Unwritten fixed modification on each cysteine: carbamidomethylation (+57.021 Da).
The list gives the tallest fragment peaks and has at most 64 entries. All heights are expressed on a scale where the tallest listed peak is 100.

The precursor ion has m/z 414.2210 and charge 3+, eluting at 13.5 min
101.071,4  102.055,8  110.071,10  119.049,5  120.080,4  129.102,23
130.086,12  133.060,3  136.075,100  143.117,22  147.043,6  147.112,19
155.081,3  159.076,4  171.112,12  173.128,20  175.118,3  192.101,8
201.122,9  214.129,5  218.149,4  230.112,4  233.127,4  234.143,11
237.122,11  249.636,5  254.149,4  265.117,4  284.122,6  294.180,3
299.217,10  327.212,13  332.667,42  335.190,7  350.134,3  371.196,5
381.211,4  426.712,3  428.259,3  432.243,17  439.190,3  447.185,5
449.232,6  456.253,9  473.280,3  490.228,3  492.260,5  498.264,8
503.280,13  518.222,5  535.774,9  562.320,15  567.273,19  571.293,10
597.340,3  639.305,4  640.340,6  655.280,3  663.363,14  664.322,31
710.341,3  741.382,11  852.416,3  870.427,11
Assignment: VASLETHAPTSK
Assignment confidence: secure, 99%
PTMs: none
Monoisotopic mass: 1239.6459 Da
Precursor mass error: -3.8 ppm
Intensity explained: 34%
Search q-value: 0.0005
Measured neutral mass: 1239.641 Da
Stretches of unproven order: none
Fragment ions: 102.055 -> immonium E; 110.071 -> immonium H; 129.102 -> y1-H2O; 130.086 -> y1-NH3; 143.117 -> a2; 147.112 -> y1; 171.112 -> b2; 234.143 -> y2; 335.190 -> y3; 371.196 -> y7 2+; 426.712 -> y8-H2O 2+; 432.243 -> y4; 439.190 -> int ETHA; 492.260 -> y9 2+; 503.280 -> y5; 535.774 -> y10 2+; 571.293 -> y11 2+; 640.340 -> y6; 741.382 -> y7; 852.416 -> y8-H2O; 870.427 -> y8

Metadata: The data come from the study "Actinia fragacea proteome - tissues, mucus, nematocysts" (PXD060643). The sample material stems from Actinia fragacea. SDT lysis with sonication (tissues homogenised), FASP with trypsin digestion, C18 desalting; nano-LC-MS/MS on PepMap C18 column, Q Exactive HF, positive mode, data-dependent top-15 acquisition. Recorded for this sample: extract: SDT buffer protein extract, trypsin digest. Enzymatic digestion was performed using trypsin. Setup: Q Exactive HF, HCD.